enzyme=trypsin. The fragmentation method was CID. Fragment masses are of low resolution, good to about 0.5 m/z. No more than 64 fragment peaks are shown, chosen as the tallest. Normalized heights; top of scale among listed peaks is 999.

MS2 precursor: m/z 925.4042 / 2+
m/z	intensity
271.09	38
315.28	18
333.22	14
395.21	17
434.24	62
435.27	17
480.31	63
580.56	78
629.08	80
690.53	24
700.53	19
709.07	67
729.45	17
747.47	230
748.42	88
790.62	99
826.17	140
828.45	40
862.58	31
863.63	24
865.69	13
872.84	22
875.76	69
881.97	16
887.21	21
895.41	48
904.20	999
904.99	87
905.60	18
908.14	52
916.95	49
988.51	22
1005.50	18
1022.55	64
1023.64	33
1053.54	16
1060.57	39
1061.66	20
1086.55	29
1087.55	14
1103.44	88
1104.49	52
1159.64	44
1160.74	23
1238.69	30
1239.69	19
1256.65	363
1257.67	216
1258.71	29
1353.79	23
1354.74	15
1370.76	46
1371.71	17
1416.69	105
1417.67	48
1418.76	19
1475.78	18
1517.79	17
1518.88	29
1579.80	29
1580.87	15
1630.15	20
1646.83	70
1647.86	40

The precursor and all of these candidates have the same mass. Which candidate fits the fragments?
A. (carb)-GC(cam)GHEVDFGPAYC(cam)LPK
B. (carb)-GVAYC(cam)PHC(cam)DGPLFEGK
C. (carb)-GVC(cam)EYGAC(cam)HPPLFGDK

B

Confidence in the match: 85%
Fragment matches: b3 (271.09); y3-H2O (315.28); y3 (333.22); b4 (434.24); b4+i (435.27); y4 (480.31); y6 (690.53); y12²⁺ (709.07); y7 (747.47); y7+i (748.42); y13²⁺ (790.62); y14²⁺ (826.17); b7 (828.45); y8 (862.58); b8 (988.51); y9 (1022.55); y9+i (1023.64); b9 (1103.44); b9+i (1104.49); y10 (1159.64); y10+i (1160.74); y11-H2O (1238.69); y11 (1256.65); y11+i (1257.67); b12 (1370.76); b12+i (1371.71); y12 (1416.69); y12+i (1417.67); b13 (1517.79); y13 (1579.80); y13+i (1580.87); b14 (1646.83); b14+i (1647.86)